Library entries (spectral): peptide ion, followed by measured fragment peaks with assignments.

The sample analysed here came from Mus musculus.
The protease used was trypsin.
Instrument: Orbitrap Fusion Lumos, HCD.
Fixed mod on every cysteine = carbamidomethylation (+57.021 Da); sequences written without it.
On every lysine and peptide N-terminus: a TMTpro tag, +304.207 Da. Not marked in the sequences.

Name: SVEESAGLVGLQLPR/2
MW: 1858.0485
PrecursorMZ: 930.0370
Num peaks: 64
120.081 8
136.075 10
175.119 10 y1
178.261 53
221.128 10
227.103 19
230.170 39
232.177 7
249.124 8
255.146 26 y2-NH3
272.172 25 y2
305.215 22 cleaved tag
356.145 35
385.256 9 y3
388.288 10
392.247 34 b1
418.298 13
451.321 73
463.321 9 a2
469.230 7
482.750 14
491.315 12 b2
539.293 9
550.390 22
552.368 22
581.330 11
620.358 20 b3
652.359 13
657.357 8
657.857 8
665.452 21
683.422 21 y6
697.460 16
709.390 10
749.398 17 b4
764.525 11
768.496 16
782.490 8 y7
836.432 12 b5
837.448 16
897.537 7
907.468 11 b6
921.029 13 precursor-H2O(2+)
952.594 27 y9
964.491 39 b7
966.490 8
1005.627 11
1023.632 22 y10
1077.580 27 b8
1081.509 12
1110.666 44 y11
1171.633 7
1176.648 12 b9
1233.672 16 b10
1239.705 36 y12
1368.745 26 y13
1467.822 24 y14
1554.854 15
1629.893 17
1683.909 7
1684.923 14
1698.927 68
1701.932 83
1702.936 100
Chance of being right: 99%

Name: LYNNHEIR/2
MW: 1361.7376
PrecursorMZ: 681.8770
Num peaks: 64
110.071 10 imm H
136.076 3 imm Y
145.097 12
149.124 3
149.134 5
149.143 10
149.153 11
149.163 6
149.172 3
158.092 4 y1-NH3
173.092 8
175.119 18 y1
178.053 4
178.257 9
210.025 8
217.082 4
230.170 11
271.177 3 y2-NH3
288.203 27 y2
305.215 10 cleaved tag
323.225 28
336.221 3
390.305 6 a1
418.299 12 b1
451.246 4
451.321 8
459.759 8
465.244 4 b5-NH3(2+)
471.014 6
473.757 8 b5(2+)
508.342 16
524.281 4
529.767 5 b6-NH3(2+)
538.279 21 b6(2+)
554.306 5 y4
581.363 5 b2
594.821 5 b7(2+)
636.400 4
651.321 5 y5-NH3
668.348 6 y5
673.364 13 precursor-NH3(2+)
695.406 4 b3
712.428 3
743.416 4
765.366 4 y6-NH3
782.390 5 y6
809.449 17 b4
901.402 3
918.426 4
919.426 5
928.428 3 y7-NH3
945.456 15 y7
946.511 7 b5
1058.538 5
1075.548 10 b6
1133.584 10
1185.585 5
1187.594 4
1188.600 16
1202.609 32
1205.621 89
1206.624 100
1233.621 4
1234.626 6
Chance of being right: 99%

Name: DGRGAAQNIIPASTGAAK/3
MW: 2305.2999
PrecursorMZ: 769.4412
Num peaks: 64
141.102 5 internal PA-CO
169.097 7 internal PA
178.258 6
230.170 11
256.130 6 internal PAS
293.194 5
303.103 21
305.110 23
305.215 6 cleaved tag
321.113 18
323.120 20
347.093 24
349.099 27
364.231 4
388.288 3
403.155 15
405.162 16
420.241 9 b1
451.320 27 y1
480.763 7 b7(2+)
485.235 3 internal PASTGA
503.796 7 y8(2+)
522.358 23 y2
523.787 13
529.272 5 b8-NH3(2+)
537.285 5
537.785 100 b8(2+)
569.259 4
579.829 4
580.330 69
593.395 8 y3
593.832 11
594.327 79 b9(2+)
636.871 9
650.417 20 y4
650.869 47 b10(2+)
734.915 4 b12(2+)
740.418 4
744.397 5 b5-NH3
751.465 12 y5
838.497 18 y6
848.461 12 b15-H2O(2+)
853.501 6
881.495 3
909.534 9 y7
916.436 4
944.042 6 y17(2+)
988.576 4 y8-H2O
1001.525 8
1006.586 56 y8
1029.521 7
1057.537 5 b8-NH3
1066.081 3
1074.582 31
1114.610 8
1119.665 3 y9
1142.608 10
1159.651 20 a9
1170.616 4 b9-NH3
1187.647 15 b9
1272.736 27 a10
1300.730 20 b10
1728.953 3
1990.060 6
Chance of being right: 99%

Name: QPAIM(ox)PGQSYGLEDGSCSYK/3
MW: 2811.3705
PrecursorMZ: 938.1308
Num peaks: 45
101.071 6 imm Q
116.914 3
120.080 3
125.287 3
138.602 4
145.410 4
158.964 4
163.710 4
172.108 5
178.253 9
178.263 100
192.270 5
210.025 10
210.223 5
230.171 15
240.361 5
242.150 6
243.073 5
248.194 6
283.140 15 internal PGQ
301.186 8
305.214 12 cleaved tag
308.284 5
323.225 9
370.172 10 internal PGQS
389.953 5
432.269 7
433.273 73 b1
451.321 37 y1
489.294 7
505.238 7
548.373 9
558.247 6
601.364 34 b3
604.393 5
614.384 22 y2
686.451 7 a4
701.417 21 y3
714.448 52 b4
797.487 20 b5-CH4SO
861.488 59 b5
1005.501 15 y6
1053.202 6
1120.530 14 y7
1249.573 10 y8
Chance of being right: 99%